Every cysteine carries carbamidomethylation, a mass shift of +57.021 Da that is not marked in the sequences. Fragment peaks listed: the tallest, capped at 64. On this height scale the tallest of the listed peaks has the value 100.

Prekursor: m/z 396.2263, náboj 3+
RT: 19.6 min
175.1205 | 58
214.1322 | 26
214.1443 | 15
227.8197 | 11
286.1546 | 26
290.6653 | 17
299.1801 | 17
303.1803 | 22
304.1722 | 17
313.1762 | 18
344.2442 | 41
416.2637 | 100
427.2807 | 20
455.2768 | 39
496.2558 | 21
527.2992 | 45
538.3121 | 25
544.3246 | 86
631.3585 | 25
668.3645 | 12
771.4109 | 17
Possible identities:
  GRLQTSQLQR, probability 0.99
PTMs: none
Chemical formula: C48H87N19O16
Theoretical neutral mass: 1185.6578 Da
Explained intensity: 77%
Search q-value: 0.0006
Species: Trichoplusia ni
Neutral mass: 1185.657 Da
Assignments:
y1: 175.1205
y2: 303.1803
y3: 416.2637
y4: 544.3246
y5: 631.3585
b2: 214.1322
b4: 455.2768
b7: 771.4109
y2-NH3: 286.1546
y4-NH3: 527.2992
b5-H2O: 538.3121
b6-H2O++: 313.1762
a4: 427.2807

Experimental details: The biological material was derived from Trichoplusia ni. Conditions of this sample: strain: High Five cells; material: purified recombinant human UBR4/KCMF1/CALM1 complex with copurified insect proteins; extract: HisTrap affinity and size-exclusion purification. Enzyme used for proteolysis: trypsin. Which instrument and fragmentation? Orbitrap Exploris 480 and HCD.